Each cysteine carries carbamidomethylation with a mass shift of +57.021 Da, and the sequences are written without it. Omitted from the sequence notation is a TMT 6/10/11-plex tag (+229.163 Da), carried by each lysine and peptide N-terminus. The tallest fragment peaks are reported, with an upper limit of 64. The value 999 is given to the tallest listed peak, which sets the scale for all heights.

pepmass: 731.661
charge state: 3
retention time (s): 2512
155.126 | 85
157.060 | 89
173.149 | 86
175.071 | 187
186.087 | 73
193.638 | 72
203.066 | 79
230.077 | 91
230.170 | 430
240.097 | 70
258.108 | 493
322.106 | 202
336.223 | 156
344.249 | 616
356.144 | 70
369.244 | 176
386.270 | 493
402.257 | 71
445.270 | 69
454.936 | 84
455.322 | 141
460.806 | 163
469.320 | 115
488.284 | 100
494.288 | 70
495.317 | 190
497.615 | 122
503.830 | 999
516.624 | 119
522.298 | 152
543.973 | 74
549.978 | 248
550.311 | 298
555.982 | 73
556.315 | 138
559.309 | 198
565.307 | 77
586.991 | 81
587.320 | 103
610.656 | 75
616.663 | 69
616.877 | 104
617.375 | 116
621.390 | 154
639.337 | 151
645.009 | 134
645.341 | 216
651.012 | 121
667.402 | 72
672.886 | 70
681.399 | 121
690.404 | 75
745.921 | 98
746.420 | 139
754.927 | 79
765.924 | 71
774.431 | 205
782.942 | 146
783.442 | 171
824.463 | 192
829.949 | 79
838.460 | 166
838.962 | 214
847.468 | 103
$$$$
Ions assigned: {"503.830": "b5-H3PO4++", "386.270": "b1", "230.170": "whole tag", "838.962": "b11-H3PO4++ isotope", "774.431": "b10-H3PO4++", "322.106": "y3-H3PO4", "175.071": "y2-H3PO4", "838.460": "b11-H3PO4++", "460.806": "b4-NH3++", "455.322": "a2", "746.420": "b9-H3PO4++ isotope", "681.399": "b8-H3PO4++", "617.375": "b7-H3PO4++ isotope", "469.320": "b4++", "616.877": "b7-H3PO4++", "745.921": "b9-H3PO4++", "193.638": "b1++", "356.144": "internal PEE"}
Suggested sequence: RPPKS[Phospho]PEEEGQM[Oxidation]S[Phospho]S (0.85) / RPPKS[Phospho]PEEEGQM[Oxidation]SS[Phospho] (0.15)
Molecular formula: C79[13C]8H145N21[15N]2O36P2S
Theoretical neutral mass: 2191.9628 Da
Bond coverage: 2 of 13
Protein match: Serine/arginine-rich splicing factor 8 (SRSF8, Q9BRL6)
Taxon: Homo sapiens
Neutral mass: 2191.961 Da
Order taken from the database: P2-K4, S5-S14

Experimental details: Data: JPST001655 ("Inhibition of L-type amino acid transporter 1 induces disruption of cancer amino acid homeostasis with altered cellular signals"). Biological source: Homo sapiens. The sample: material: biliary tract cancer cells; strain: KKU-100; time: 15 min; extract: Fe(III)-IMAC phosphopeptide enrichment. Enzymatic digestion was performed using trypsin. The instrument used was Q Exactive.